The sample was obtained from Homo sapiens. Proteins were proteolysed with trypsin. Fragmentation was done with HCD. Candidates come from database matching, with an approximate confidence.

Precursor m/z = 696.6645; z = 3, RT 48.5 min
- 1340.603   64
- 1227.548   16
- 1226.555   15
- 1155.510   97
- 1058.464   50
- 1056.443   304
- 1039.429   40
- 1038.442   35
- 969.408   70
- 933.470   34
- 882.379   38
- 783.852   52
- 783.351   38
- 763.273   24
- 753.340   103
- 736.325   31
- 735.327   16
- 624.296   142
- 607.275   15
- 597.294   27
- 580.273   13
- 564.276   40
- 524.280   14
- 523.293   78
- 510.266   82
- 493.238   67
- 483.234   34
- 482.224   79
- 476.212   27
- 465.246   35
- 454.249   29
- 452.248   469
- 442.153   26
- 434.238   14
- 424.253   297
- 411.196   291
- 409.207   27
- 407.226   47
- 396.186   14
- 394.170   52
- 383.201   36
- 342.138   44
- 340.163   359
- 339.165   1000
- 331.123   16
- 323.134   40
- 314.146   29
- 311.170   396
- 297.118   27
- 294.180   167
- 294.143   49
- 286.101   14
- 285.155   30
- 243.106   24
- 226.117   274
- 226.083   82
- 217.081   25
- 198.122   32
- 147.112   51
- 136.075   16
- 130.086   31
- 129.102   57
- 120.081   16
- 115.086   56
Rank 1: [-17.0265]-QNLLAPQNAVSSEETNDFK (firm)
Chemical formula: C89H138N24O34
Cleavages seen: 14 of 18
Protein's organism: Homo sapiens
Fragment assignments:
* 120.081 = immonium F
* 129.102 = y1-H2O
* 130.086 = y1-NH3
* 147.112 = y1
* 198.122 = PQ-CO internal
* 217.081 = SE internal
* 226.083 = b2
* 226.117 = PQ internal
* 243.106 = QN internal
* 285.155 = NAV internal
* 294.180 = y2
* 311.170 = a3
* 314.146 = QNA internal
* 331.123 = TND internal
* 339.165 = b3
* 409.207 = y3
* 411.196 = APQN internal
* 424.253 = a4
* 434.238 = b4-H2O
* 452.248 = b4
* 510.266 = PQNAV internal
* 597.294 = PQNAVS internal
* 607.275 = y5-NH3
* 624.296 = y5
* 735.327 = y6-H2O
* 753.340 = y6
* 783.351 = y14++
* 783.852 = y14++ M+1
* 882.379 = y7
* 933.470 = b9
* 969.408 = y8
* 1038.442 = y9-H2O
* 1056.443 = y9
* 1155.510 = y10
* 1226.555 = y11
* 1227.548 = y11 M+1